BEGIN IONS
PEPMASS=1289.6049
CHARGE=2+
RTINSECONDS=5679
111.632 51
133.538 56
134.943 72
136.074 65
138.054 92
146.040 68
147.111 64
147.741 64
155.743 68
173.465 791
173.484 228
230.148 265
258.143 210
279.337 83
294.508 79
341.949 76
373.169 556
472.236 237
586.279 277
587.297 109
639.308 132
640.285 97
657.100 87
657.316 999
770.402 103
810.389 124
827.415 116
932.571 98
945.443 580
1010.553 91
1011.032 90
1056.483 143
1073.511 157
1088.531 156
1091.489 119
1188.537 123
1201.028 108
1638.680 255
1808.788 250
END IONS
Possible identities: {"(cam)-SIDVNAIGIGDMFDQPEENESLK": 0.75, "something unlisted": 0.25}
Observed mass: 2577.195 Da
Labelled peaks: y1 = 147.111; a2 = 230.148; b2 = 258.143; b3 = 373.169; b4 = 472.236; b5 = 586.279; b6-H2O = 639.308; b6-NH3 = 640.285; b6 = 657.316; b7 = 770.402; b8-NH3 = 810.389; b8 = 827.415; y8 = 945.443; y9-NH3 = 1056.483; y9 = 1073.511; y10 = 1188.537; y14 = 1638.680; y16 = 1808.788

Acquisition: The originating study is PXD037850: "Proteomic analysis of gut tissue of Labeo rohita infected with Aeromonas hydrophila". The biological material was derived from Labeo rohita. Conditions of this sample: material: intestine tissue; treatment: vehicle (PBS injection); time: 48 hours post infection. Digested with trypsin. Which instrument and fragmentation? Orbitrap Fusion and HCD.